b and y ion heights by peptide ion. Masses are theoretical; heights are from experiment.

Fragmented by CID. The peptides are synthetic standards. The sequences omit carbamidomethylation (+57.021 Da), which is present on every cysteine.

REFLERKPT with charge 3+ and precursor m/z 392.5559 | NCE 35
120.066 1 y1
173.110 1 y3(2+)
217.113 4 b3(2+)
217.118 4 y2
251.161 6 y4(2+)
273.655 1 b4(2+)
286.151 5 b2
315.682 1 y5(2+)
338.177 1 b5(2+)
345.213 1 y3
372.224 100 y6(2+)
416.227 5 b6(2+)
433.219 14 b3
445.758 3 y7(2+)
480.275 38 b7(2+)
501.314 3 y4
510.280 1 y8(2+)
528.801 3 b8(2+)
546.303 4 b4
630.357 3 y5
675.346 5 b5
743.441 1 y6
831.447 1 b6
890.509 1 y7
1019.552 1 y8

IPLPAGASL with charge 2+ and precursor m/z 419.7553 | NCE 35
132.102 9 y1
211.144 26 b2
219.134 35 y2
290.171 13 y3
324.228 100 b3
347.193 21 y4
418.230 1 y5
421.281 1 b4
492.318 50 b5
515.282 73 y6
549.340 26 b6
620.377 52 b7
628.366 13 y7
707.409 93 b8
725.419 30 y8

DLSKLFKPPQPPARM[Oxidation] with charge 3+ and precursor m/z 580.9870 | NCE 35
166.053 1 y1
197.099 1 y3(2+)
222.626 1 b4(2+)
229.118 9 b2
245.626 2 y4(2+)
279.168 1 b5(2+)
294.152 13 y5(2+)
316.150 6 b3
322.154 1 y2
358.181 1 y6(2+)
393.191 1 y3
406.708 6 y7(2+)
444.245 8 b4
455.234 100 y8(2+)
465.276 8 b8(2+)
490.244 10 y4
513.803 3 b9(2+)
519.282 23 y9(2+)
557.329 22 b5
587.297 43 y5
592.816 32 y10(2+)
626.358 3 b11(2+)
649.358 56 y11(2+)
704.398 16 b6
710.403 1 b13(2+)
713.405 26 y12(2+)
715.356 6 y6
756.921 42 y13(2+)
812.408 17 y7
813.463 6 y14(2+)
832.493 12 b7
909.461 35 y8
929.545 2 b8
1026.598 3 b9
1037.556 1 y9
1154.657 3 b10
1184.625 1 y10
1297.708 1 y11

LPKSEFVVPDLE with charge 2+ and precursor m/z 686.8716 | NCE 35
211.144 1 b2
261.145 4 y2
339.239 1 b3
351.695 1 b6(2+)
376.171 1 y3
401.229 1 b7(2+)
426.271 1 b4
450.763 1 b8(2+)
473.224 61 y4
499.289 1 b9(2+)
555.314 2 b5
556.803 7 b10(2+)
572.293 20 y5
613.345 4 b11(2+)
630.330 4 y11(2+)
671.361 1 y6
702.382 2 b6
801.451 23 b7
818.429 1 y7
900.519 100 b8
947.472 1 y8
997.572 1 b9
1034.504 1 y9
1112.599 6 b10
1162.599 1 y10
1225.683 2 b11
1259.652 1 y11

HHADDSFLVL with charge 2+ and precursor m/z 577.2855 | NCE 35
231.170 4 y2
275.125 1 b2
332.128 1 b6(2+)
344.254 1 y3
346.162 1 b3
405.662 1 b7(2+)
461.189 1 b4
462.204 38 b8(2+)
491.323 1 y4
511.738 100 b9(2+)
663.248 1 b6
693.382 1 y6
808.409 1 y7
810.317 3 b7
879.446 1 y8
923.401 21 b8
1016.505 1 y9
1022.469 2 b9

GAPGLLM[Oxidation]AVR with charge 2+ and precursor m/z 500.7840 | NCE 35
175.119 3 y1
226.119 1 b3
274.187 3 y2
283.140 1 b4
303.176 1 y5(2+)
345.224 2 y3
359.718 1 y6(2+)
388.228 1 y7(2+)
396.224 5 b5
436.755 100 y8(2+)
472.273 1 y9(2+)
492.260 4 y4
509.308 2 b6
605.344 8 y5
656.344 2 b7
718.428 1 y6
727.381 4 b8
775.449 1 y7
826.449 6 b9
872.502 2 y8

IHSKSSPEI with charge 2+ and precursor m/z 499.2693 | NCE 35
251.150 46 b2
261.145 1 y2
338.182 4 b3
358.197 10 y3
369.201 1 b7(2+)
374.198 1 y7(2+)
433.722 63 b8(2+)
442.727 100 y8(2+)
445.229 2 y4
466.277 1 b4
532.261 1 y5
553.309 1 b5
640.341 7 b6
660.356 4 y6
737.394 1 b7
747.388 92 y7
866.437 6 b8
884.447 2 y8

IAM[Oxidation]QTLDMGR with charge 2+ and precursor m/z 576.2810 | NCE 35
175.119 2 y1
185.128 5 b2
232.140 14 y2
296.150 1 y5(2+)
332.164 24 b3
363.181 38 y3
410.703 2 y7(2+)
460.222 13 b4
478.208 56 y4
484.220 100 y8(2+)
519.739 42 y9(2+)
561.270 20 b5
591.292 43 y5
674.354 19 b6
692.340 53 y6
789.381 15 b7
820.398 54 y7
920.422 7 b8
967.434 19 y8
977.443 4 b9
1038.471 8 y9

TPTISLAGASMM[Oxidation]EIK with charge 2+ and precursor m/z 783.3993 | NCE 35
260.197 3 y2
300.155 7 b3
389.239 4 y3
413.196 15 y7(2+)
413.239 15 b4
477.225 2 y9(2+)
500.271 9 b5
536.275 9 y4
577.283 18 y11(2+)
613.356 18 b6
633.825 3 y12(2+)
667.315 28 y5
684.349 33 y13(2+)
684.393 33 b7
732.875 7 y14(2+)
741.414 13 b8
754.347 50 y6
812.451 5 b9
825.384 19 y7
882.406 100 y8
899.483 5 b10
953.443 73 y9
1030.524 3 b11
1066.527 21 y10
1153.559 49 y11
1177.559 6 b12
1266.643 9 y12
1306.602 11 b13
1367.691 5 y13
1419.686 19 b14

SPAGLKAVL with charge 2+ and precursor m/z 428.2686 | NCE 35
132.102 14 y1
185.092 32 b2
231.170 11 y2
256.129 27 b3
272.197 1 y5(2+)
302.207 2 y3
313.151 12 b4
313.187 12 b7(2+)
336.226 9 y7(2+)
362.721 34 b8(2+)
384.753 100 y8(2+)
426.235 1 b5
430.302 1 y4
543.386 15 y5
554.330 10 b6
600.408 59 y6
625.367 24 b7
671.445 72 y7
724.435 77 b8
768.498 1 y8

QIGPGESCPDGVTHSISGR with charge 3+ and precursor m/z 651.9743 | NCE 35
232.140 1 y2
242.150 4 b2
299.171 2 b3
319.172 3 y3
328.677 5 y6(2+)
379.201 9 y7(2+)
396.224 1 b4
432.257 5 y4
453.246 1 b5
457.246 23 y9(2+)
514.760 1 y10(2+)
519.289 15 y5
563.286 38 y11(2+)
582.288 2 b6
643.301 35 y12(2+)
656.347 6 y6
669.320 1 b7
686.817 86 y13(2+)
718.317 2 b14(2+)
751.339 10 y14(2+)
757.395 10 y7
761.833 1 b15(2+)
779.849 13 y15(2+)
818.375 1 b16(2+)
828.376 25 y16(2+)
829.351 6 b8
856.886 100 y17(2+)
861.891 1 b17(2+)
913.429 5 y18(2+)
913.485 5 y9
926.404 1 b9
1028.512 1 y10
1041.431 2 b10
1098.452 1 b11
1125.565 3 y11
1197.521 1 b12
1285.595 1 y12

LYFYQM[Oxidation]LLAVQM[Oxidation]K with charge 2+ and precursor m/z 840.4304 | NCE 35
277.155 7 b2
294.148 7 y2
353.202 1 y6(2+)
422.207 43 y3
424.223 8 b3
483.262 1 y8(2+)
521.275 44 y4
547.291 4 y9(2+)
587.286 4 b4
592.312 88 y5
628.823 5 y10(2+)
702.357 46 y11(2+)
705.396 30 y6
715.345 8 b5
783.888 6 y12(2+)
818.480 18 y7
862.380 5 b6
965.516 29 y8
975.464 23 b7
1088.548 61 b8
1093.574 22 y9
1159.586 46 b9
1256.638 23 y10
1258.654 100 b10
1386.713 11 b11
1403.706 13 y11
1533.748 7 b12
1566.770 1 y12

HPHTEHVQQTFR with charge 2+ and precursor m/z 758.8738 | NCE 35
235.119 14 b2
322.187 1 y2
423.235 1 y3
458.243 1 y7(2+)
473.226 1 b4
547.760 1 b9(2+)
551.294 1 y4
573.289 4 y9(2+)
598.284 1 b10(2+)
602.268 2 b5
641.818 100 y10(2+)
671.818 1 b11(2+)
679.352 3 y5
690.344 32 y11(2+)
739.327 1 b6
778.421 1 y6
838.395 1 b7
915.480 3 y7
966.454 1 b8
1044.522 2 y8
1145.570 14 y9
1282.629 47 y10

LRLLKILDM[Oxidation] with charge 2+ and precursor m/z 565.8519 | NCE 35
166.053 9 y1
248.684 1 b4(2+)
270.192 7 b2
281.080 31 y2
312.731 1 b5(2+)
369.273 5 b6(2+)
383.277 4 b3
394.164 26 y3
425.815 16 b7(2+)
431.259 1 y7(2+)
483.329 100 b8(2+)
496.361 31 b4
507.248 13 y4
509.310 2 y8(2+)
624.456 44 b5
635.343 10 y5
737.540 47 b6
748.427 3 y6
850.624 51 b7
861.511 10 y7
965.651 36 b8
1017.612 1 y8